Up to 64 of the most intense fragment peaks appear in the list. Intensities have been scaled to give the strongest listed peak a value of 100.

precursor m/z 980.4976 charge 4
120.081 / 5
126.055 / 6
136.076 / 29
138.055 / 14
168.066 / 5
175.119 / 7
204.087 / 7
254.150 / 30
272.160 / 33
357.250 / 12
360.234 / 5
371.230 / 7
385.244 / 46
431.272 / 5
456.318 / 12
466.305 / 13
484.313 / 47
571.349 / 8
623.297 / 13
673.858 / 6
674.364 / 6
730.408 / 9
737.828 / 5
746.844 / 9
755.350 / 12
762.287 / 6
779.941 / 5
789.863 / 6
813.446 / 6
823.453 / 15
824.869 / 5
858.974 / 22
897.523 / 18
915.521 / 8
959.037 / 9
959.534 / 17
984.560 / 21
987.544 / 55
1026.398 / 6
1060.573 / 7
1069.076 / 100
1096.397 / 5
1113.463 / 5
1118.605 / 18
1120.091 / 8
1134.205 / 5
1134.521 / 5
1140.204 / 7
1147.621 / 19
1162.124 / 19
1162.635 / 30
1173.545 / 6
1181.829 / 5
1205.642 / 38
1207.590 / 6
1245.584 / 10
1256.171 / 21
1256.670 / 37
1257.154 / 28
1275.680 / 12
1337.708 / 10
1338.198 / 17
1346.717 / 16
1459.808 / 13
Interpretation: ASLLVSNQNGNM[+15.9949]YTSSVYGSLASVLAQYSPQQLAGKR (high, 99%)
Modifications: oxidation on M12
Formula: C169H272N48O57S
Precursor mass error: +0.8 ppm
Bonds covered: 26 of 36
Residues the ladder does not order: A1-L3, N7-Q8, N9-M12, P30-L33, G35-K36
Identified fragments: {"immonium Y": 136.076, "y1+": 175.119, "b3-H2O+": 254.150, "b3+": 272.160, "a4+": 357.250, "y3+": 360.234, "internal LASV": 371.230, "b4+": 385.244, "y4+": 431.272, "a5+": 456.318, "b5-H2O+": 466.305, "b5+": 484.313, "b6+": 571.349, "y12++": 673.858, "y12++ isotope": 674.364, "y13++": 730.408, "y14++": 779.941, "b8+": 813.446, "y15++": 823.453, "y16++": 858.974, "y8+": 897.523, "y17++": 915.521, "y18++": 959.037, "y18++ isotope": 959.534, "y9+": 984.560, "y19++": 987.544, "y20-NH3++": 1060.573, "y20++": 1069.076, "y21++": 1118.605, "y10+": 1147.621, "y22++": 1162.124, "y22++ isotope": 1162.635, "y23++": 1205.642, "b12+": 1245.584, "y24++": 1256.171, "y24++ isotope": 1256.670, "y11+": 1275.680, "y25++": 1337.708, "y25++ isotope": 1338.198, "y12+": 1346.717, "y13+": 1459.808}

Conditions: The origin of the sample is Homo sapiens. Recorded for this sample: strain: Jurkat; extract: K-GG peptide immunoprecipitation; method: SILAC triple labelling (light/medium/heavy), basic reversed-phase fractionation; fraction: basic reversed-phase fraction 6. The sample was digested using trypsin. Fragmentation used: HCD.